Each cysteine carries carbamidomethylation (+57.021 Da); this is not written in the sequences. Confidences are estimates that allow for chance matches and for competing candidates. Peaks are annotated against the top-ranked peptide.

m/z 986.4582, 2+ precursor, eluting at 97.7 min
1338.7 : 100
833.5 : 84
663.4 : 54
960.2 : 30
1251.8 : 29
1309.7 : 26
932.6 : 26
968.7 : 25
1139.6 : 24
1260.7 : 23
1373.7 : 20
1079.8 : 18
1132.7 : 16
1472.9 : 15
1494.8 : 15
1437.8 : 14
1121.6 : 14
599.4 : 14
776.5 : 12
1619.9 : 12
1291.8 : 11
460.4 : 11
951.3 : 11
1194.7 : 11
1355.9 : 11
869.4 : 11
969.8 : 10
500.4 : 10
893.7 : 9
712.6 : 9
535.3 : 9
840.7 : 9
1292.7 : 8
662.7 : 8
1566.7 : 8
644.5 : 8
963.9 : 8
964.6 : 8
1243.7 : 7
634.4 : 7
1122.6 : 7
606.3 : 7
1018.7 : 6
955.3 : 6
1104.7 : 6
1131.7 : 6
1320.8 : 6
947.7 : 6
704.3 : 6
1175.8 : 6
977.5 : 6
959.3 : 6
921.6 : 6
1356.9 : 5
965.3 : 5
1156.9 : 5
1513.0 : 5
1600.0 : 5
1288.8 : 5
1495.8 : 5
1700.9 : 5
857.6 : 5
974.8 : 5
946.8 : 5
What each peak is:
663.4	y6+
776.5	y7+ +I
833.5	y8+ +G
932.6	y9+ +V
1079.8	y10+ +F
1194.7	y11+ +D
1251.8	y12+ +G
1338.7	y13+ +S
1494.8	y15+ +GV
869.4	y17++ +NE
634.4	b6+
1139.6	b11+
1309.7	b13+ +GI
1566.7	b16+ +GAE
1320.8	y13-H2O+
460.4	b4-H2O+
704.3	b7-NH3+
1121.6	b11-H2O+
1291.8	b13-H2O+
535.3	y4+ or b5+
1437.8	y14+ or b15+
977.5	prec-H2O++
1495.8	y15+ M+1
Hits:
1. SFNEGVSGDFVGIGAEMQK, probability 99%
Modifications: none
Chemical formula: C85H130N22O30S
Precursor error: -1.3 ppm
Explained intensity: 57%
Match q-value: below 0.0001
Protein match: Probable CtpA-like serine protease (SAV1420, Q99U67)
Position in protein: 126-144
Organism: Staphylococcus aureus
Residues whose order the peaks leave open: S1-F2, N3-E4, G5-V6, G14-E16, M17-K19

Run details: Taxon: Staphylococcus aureus subsp. aureus str. Newman. Sample conditions: strain: Newman; material: cells; medium: chemically defined medium without methionine; treatment: methionine addition after methionine deprivation; dose: 10 mM methionine; time: 240 min after methionine addition; method: Orbitrap Elite, label-free. Peptides were produced with trypsin as the protease. Fragmentation = CID. The fragment scans are low resolution (about ±0.5 m/z).